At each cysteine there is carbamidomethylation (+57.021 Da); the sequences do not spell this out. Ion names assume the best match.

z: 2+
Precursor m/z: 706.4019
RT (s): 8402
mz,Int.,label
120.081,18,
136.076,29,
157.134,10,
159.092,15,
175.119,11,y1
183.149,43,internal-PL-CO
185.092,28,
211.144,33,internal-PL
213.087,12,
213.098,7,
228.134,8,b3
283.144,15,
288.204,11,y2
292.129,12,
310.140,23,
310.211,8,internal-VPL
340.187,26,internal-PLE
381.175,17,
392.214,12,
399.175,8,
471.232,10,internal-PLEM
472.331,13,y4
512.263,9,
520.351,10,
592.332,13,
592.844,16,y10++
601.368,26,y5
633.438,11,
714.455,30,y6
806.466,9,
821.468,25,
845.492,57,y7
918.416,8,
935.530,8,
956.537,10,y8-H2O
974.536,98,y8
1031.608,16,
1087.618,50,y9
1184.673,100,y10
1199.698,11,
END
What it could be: {"GAVPLEMLEIALR": "confident"}
PTMs: none
Monoisotopic mass: 1410.7905 Da
Explained intensity: 63%
Bonds covered: 9 of 12
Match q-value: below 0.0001
Stretches of unproven order: G1-V3, I10-A11

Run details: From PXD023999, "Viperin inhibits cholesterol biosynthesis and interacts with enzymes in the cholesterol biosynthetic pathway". Sample species: Homo sapiens. Conditions of this sample: strain: HEK293T; material: cells; genotype: 3x-FLAG-viperin overexpression; treatment: anti-FLAG pull-down; extract: anti-FLAG immunoprecipitation. The peptides result from digestion with trypsin. Instrument and fragmentation method: Orbitrap Fusion, HCD.